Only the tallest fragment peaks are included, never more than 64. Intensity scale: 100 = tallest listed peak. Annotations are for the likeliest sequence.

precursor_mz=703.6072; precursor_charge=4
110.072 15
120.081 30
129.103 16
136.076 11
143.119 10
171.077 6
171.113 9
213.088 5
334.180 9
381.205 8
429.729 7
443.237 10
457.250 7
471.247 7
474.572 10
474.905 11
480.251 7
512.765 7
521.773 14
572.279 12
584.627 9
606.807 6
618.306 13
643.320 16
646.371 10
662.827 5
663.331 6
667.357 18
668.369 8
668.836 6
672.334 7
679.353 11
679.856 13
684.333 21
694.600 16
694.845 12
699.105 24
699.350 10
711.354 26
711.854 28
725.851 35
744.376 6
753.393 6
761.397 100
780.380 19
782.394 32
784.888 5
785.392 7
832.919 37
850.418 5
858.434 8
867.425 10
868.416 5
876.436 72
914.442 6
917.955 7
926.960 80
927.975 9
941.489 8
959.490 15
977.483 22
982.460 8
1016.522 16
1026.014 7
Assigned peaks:
y4+: 443.237
y5+: 572.279
y6+: 643.320
y7+: 780.380
y11++: 668.836
y12++: 725.851
y13++: 782.394
y14++: 832.919
y15++: 876.436
y15+++: 584.627
y16++: 926.960
y16+++: 618.306
y17++: 977.483
y18++: 1026.014
y18+++: 684.333
b5+: 646.371
b6+: 761.397
b6++: 381.205
b7++: 429.729
b8+: 959.490
b8++: 480.251
b17++: 1016.522
y15-H2O++: 867.425
y16-H2O++: 917.955
b6-NH3+: 744.376
b8-H2O+: 941.489
b8-H2O++: 471.247
b9-H2O++: 521.773
precursor-H2O++++: 699.105
precursor-NH3++++: 699.350
int. DP: 213.088
Imm-H: 110.072
Imm-Y: 136.076
Sequences that fit:
1. NLRVYDPTTSTLNVRWDHAEGNPR | very strong
Modified residues: none
Molecular formula: C121H187N39O39
Intensity explained: 67%

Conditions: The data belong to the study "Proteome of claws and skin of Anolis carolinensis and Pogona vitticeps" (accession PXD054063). The study covers Anolis carolinensis and Pogona vitticeps. Conditions of this sample: material: back skin. Enzymatic digestion was performed using trypsin. Peptides were fragmented with HCD and the spectra were recorded on Orbitrap Exploris 480.